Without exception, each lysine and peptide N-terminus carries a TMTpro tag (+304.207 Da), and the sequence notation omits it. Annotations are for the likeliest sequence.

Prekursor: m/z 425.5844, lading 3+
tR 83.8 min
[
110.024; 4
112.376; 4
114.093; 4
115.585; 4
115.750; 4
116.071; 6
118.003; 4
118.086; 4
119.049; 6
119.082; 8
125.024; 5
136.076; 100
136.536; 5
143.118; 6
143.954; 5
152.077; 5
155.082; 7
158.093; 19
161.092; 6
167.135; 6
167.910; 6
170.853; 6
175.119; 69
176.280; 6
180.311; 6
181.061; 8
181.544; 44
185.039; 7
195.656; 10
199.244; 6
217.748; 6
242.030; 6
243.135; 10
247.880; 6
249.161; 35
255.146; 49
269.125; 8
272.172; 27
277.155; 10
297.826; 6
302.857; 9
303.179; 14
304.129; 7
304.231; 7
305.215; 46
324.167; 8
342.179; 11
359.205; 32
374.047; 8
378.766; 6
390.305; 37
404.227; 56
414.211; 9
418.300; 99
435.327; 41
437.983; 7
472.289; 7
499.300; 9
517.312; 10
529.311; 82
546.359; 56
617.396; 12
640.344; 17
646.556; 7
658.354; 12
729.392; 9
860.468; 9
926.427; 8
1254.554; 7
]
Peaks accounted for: y1 = 175.119; y2 = 272.172; y3 = 359.205; y4 = 472.289; y5 = 529.311; y6 = 658.354; y7 = 729.392; b1 = 418.300; b2 = 546.359; b3 = 617.396; y1-NH3 = 158.093; y2-NH3 = 255.146; y3-NH3 = 342.179; y6-H2O = 640.344; a1 = 390.305; intact tag = 305.215
Match: LQAEGLSPR (prob. 0.99)
Mods: only the fixed ones | Matched intensity: 49% | Observed mass: 1273.731 Da | Stretches of unproven order: none

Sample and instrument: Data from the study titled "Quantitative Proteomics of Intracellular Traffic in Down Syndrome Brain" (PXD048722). The biological source of the sample is Mus musculus. Conditions of this sample: strain: Ts65Dn x B6C3F1 offspring; material: cerebral cortex synaptic fraction; extract: Triton-insoluble synaptic fraction. The digest was prepared with trypsin. Data acquired on Orbitrap Fusion.